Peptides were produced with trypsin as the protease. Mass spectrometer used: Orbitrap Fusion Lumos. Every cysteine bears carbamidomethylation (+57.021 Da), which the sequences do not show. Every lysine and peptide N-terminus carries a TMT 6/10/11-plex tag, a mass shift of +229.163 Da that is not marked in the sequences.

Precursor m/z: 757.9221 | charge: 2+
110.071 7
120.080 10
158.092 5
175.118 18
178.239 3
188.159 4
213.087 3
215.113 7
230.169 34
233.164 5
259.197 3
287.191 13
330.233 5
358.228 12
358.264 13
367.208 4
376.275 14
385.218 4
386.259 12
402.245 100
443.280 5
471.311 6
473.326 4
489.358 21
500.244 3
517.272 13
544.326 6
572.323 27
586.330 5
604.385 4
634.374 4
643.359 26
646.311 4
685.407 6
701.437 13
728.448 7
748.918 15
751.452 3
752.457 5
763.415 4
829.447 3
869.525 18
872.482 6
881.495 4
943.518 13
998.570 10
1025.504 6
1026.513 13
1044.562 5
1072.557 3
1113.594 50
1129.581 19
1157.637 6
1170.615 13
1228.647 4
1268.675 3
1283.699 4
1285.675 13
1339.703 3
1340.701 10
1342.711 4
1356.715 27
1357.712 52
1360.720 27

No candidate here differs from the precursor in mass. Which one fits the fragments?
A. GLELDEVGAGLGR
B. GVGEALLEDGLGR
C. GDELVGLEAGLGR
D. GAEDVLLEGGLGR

B; GVGEALLEDGLGR.

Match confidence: 0.99
Fragment annotation:
* 175.12 = y1
* 402.25 = y4
* 517.27 = y5
* 646.31 = y6
* 872.48 = y8
* 943.52 = y9
* 1072.56 = y10
* 1129.58 = y11
* 1228.65 = y12
* 287.19 = b1
* 386.26 = b2
* 443.28 = b3
* 572.32 = b4
* 643.36 = b5
* 869.53 = b7
* 998.57 = b8
* 1113.59 = b9
* 1170.62 = b10
* 1283.70 = b11
* 158.09 = y1-NH3
* 215.11 = y2-NH3
* 385.22 = y4-NH3
* 500.24 = y5-NH3
* 259.20 = a1
* 358.26 = a2
* 544.33 = a4
* 748.92 = p-H2O++
* 230.17 = whole tag